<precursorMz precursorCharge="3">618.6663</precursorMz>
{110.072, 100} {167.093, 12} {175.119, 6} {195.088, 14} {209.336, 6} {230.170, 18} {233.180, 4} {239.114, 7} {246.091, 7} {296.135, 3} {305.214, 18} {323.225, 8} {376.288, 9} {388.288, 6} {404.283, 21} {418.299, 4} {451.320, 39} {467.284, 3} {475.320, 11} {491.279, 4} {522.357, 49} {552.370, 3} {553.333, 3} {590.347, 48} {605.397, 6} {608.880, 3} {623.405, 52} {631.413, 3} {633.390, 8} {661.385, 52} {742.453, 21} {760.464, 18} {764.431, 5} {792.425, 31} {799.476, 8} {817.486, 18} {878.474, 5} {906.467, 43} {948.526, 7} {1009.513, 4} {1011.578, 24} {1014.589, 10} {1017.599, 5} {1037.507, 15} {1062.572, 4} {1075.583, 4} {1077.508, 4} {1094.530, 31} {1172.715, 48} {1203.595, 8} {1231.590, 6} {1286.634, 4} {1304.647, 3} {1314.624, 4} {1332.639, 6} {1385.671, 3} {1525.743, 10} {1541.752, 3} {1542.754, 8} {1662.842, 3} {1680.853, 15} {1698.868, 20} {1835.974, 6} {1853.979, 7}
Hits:
1. [TMTpro]-VADAMNMGHTAK[TMTpro] (confidence 0.99)
Mods: a TMTpro tag on the N-terminus and a TMTpro tag on K12
Molecular formula: C66[13C]14H134N18[15N]4O23S2
Calculated monoisotopic mass: 1852.9785 Da
Precursor mass error: -0.8 ppm
Bonds covered: 11 of 11
Protein: Ubiquinone biosynthesis protein (COQ9, A0A9F5MX43)
Location: 285-296
Stretches of unproven order: none
Peak labels: H immonium 110.072 | internal GH-CO 167.093 | internal GH 195.088 | internal HT 239.114 | internal MN 246.091 | internal GHT 296.135 | cleaved tag 305.214 | a1 376.288 | b1 404.283 | y1 451.320 | b2 475.320 | y2 522.357 | b3 590.347 | y3-H2O 605.397 | y3 623.405 | a4 633.390 | b4 661.385 | y4-H2O 742.453 | y4 760.464 | a5 764.431 | b5 792.425 | y5-H2O 799.476 | y5 817.486 | a6 878.474 | b6 906.467 | y6 948.526 | a7 1009.513 | b7 1037.507 | y7 1062.572 | b8-NH3 1077.508 | b8 1094.530 | a9 1203.595 | b9 1231.590 | a10 1304.647 | b10-H2O 1314.624 | b10 1332.639 | b11-H2O 1385.671 | precursor 1853.979

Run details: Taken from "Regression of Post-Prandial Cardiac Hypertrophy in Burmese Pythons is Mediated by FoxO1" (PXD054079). The sample was obtained from Python bivittatus. Digestion protease: trypsin. MS/MS acquired on Q Exactive HF-X. Charge deconvolution was applied to those fragments whose charge was readable.